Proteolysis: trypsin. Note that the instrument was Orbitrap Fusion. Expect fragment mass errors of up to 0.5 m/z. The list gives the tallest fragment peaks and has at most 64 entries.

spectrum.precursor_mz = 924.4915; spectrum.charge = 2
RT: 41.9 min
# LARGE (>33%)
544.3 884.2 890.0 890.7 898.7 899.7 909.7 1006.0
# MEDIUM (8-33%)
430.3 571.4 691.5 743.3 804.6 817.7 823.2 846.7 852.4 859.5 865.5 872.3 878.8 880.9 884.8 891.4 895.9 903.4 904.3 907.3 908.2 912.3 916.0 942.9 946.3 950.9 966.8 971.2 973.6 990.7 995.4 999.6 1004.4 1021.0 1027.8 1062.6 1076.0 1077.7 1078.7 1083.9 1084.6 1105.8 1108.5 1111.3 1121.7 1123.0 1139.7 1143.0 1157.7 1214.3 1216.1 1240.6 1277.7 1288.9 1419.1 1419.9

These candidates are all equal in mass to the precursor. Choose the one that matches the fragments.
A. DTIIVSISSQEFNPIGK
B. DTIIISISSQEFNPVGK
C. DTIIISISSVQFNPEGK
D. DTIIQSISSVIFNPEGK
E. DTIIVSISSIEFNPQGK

D. Matched b and y ions stand at 2 for A, 0 for B, 5 for C, 11 for D and 2 for E.

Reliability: confident, 99%
Interpreted peaks: 544.3 [y5]; 430.3 [y4]; 1077.7 [y10]; 1157.7 [b11]; 804.6 [y7]; 1277.7 [y12]; 903.4 [y8]; 973.6 [y9-NH3]; 1139.7 [b11-H2O]; 571.4 [b5]; 990.7 [y9]; 1078.7 [y10 13C]